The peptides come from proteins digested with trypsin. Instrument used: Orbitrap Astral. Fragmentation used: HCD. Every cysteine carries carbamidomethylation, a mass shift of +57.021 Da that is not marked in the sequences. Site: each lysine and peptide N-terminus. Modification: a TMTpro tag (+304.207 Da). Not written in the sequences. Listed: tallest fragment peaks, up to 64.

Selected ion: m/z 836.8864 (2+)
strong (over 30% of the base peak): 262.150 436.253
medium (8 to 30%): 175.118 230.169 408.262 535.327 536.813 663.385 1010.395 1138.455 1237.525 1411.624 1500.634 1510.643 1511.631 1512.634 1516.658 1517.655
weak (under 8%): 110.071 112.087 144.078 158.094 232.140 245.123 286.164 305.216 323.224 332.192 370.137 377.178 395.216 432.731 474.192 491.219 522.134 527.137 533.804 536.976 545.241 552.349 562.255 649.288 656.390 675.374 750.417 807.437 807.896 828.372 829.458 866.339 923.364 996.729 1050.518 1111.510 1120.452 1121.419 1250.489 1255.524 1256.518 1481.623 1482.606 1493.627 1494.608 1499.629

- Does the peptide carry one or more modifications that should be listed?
  No, there is none to report.

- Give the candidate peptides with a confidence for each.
  MVQSGGCSANDSR
Estimated probability: 0.99

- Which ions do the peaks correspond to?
  112.087 -> imm R-NH3, 158.094 -> y1-NH3, 175.118 -> y1, 245.123 -> y2-NH3, 262.150 -> y2, 305.216 -> intact tag, 377.178 -> y3, 408.262 -> a1, 436.253 -> b1, 474.192 -> y4-NH3, 491.219 -> y4, 535.327 -> b2, 545.241 -> y5-NH3, 562.255 -> y5, 649.288 -> y6, 663.385 -> b3, 750.417 -> b4, 807.437 -> b5, 828.372 -> precursor-NH3(2+), 866.339 -> y8, 923.364 -> y9, 1010.395 -> y10, 1111.510 -> b8, 1120.452 -> y11-H2O, 1121.419 -> y11-NH3, 1138.455 -> y11, 1237.525 -> y12, 1411.624 -> b11, 1481.623 -> b12-NH3

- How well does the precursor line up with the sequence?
  The error is -2.8 ppm, given a calculated m/z of 836.8887.